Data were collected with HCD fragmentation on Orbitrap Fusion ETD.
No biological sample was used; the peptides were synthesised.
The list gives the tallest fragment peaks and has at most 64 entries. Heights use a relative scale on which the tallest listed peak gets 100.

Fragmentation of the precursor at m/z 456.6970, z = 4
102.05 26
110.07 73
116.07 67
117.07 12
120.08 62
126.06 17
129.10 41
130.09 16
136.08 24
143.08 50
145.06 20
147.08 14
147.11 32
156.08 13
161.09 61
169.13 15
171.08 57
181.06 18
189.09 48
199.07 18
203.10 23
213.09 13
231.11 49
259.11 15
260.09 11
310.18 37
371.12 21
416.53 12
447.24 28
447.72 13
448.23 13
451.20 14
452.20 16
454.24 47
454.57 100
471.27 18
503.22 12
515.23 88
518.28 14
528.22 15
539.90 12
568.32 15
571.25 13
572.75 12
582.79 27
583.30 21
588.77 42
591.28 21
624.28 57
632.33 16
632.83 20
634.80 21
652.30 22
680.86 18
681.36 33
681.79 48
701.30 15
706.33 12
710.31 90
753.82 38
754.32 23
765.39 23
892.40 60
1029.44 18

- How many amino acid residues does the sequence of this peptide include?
  A total of 16 residues.

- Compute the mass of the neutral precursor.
  That works out to 1822.759 Da: (m/z − 1.00728) × 4.

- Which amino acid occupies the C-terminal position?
  The residue is lysine (K).

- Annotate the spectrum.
  710.31  y12++
515.23  y8++
110.07  Imm-H
120.08  Imm-F
161.09  a2+
892.40  y7+
171.08  b2-H2O+
624.28  y10++
189.09  b2+
588.77  y9++
129.10  y1-H2O+
753.82  y13++
310.18  y2+
147.11  y1+
447.24  y3+
102.05  Imm-E
136.08  Imm-Y
754.32  y13++ isotope
145.06  internal-SG
130.09  y1-NH3+
701.30  y12-H2O++
147.08  y2-NH3++
706.33  y5+
416.53  y10+++
117.07  internal-SG-CO
260.09  internal-SGD

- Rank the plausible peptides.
  STESGDAFHGEQMHYK
Probability: 99%
Could also be: none close

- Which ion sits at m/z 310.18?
  m/z 310.18 = y2+; the last 2 residues (YK), charge 1+.

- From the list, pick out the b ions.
  b2.

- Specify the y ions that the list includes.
  y1, y2, y3, y5, y7, y8, y9, y10, y12 and y13.